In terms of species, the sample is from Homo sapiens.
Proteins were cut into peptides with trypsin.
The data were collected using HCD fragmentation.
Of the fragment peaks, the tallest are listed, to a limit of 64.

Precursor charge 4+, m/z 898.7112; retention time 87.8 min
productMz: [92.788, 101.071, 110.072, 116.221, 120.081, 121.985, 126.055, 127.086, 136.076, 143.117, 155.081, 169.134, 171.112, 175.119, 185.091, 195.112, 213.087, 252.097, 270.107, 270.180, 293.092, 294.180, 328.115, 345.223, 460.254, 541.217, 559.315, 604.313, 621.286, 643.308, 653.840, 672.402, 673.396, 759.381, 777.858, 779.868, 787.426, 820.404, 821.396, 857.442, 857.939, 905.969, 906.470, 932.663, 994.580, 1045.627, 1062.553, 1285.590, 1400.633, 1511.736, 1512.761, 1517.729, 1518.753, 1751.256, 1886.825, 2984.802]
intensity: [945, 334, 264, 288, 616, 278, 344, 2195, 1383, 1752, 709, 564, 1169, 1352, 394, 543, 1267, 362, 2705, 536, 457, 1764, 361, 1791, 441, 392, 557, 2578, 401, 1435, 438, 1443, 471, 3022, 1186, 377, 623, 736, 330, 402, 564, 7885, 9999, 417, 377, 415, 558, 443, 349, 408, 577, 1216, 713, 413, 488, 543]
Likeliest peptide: GPDPSSPAFRIEDANLIPPVPDDKFQDLVDAVR isolated at M+1 (high, 90%)
Mods: none | Elemental formula: C160H248N42O52 | Calculated mass: 3589.8053 Da | Explained intensity: 76% | Observed mass: 3590.816 Da (M+1 peak) | Order not fixed by the main ion series: G1-P2, P4-S6, P7-N15, P19-V20, P21-K24, F25-Q26, A31-V32
Identified fragments: 101.071 is immonium Q, 120.081 is immonium F, 127.086 is a2, 143.117 is int(AV-CO), 155.081 is b2, 171.112 is int(AV), 175.119 is y1, 185.091 is int(PS), 195.112 is int(PP), 213.087 is int(PD), 252.097 is b3-H2O, 270.107 is b3, 294.180 is int(PPV), 328.115 is int(PDD), 345.223 is y3, 460.254 is y4, 541.217 is b6, 559.315 is y5, 604.313 is y16+++, 621.286 is int(PPVPDD), 672.402 is y6, 759.381 is y13++, 777.858 is b15++, 787.426 is y7, 857.442 is y15++, 857.939 is y15++ isotope, 905.969 is y16++, 906.470 is y16++ isotope, 1062.553 is y9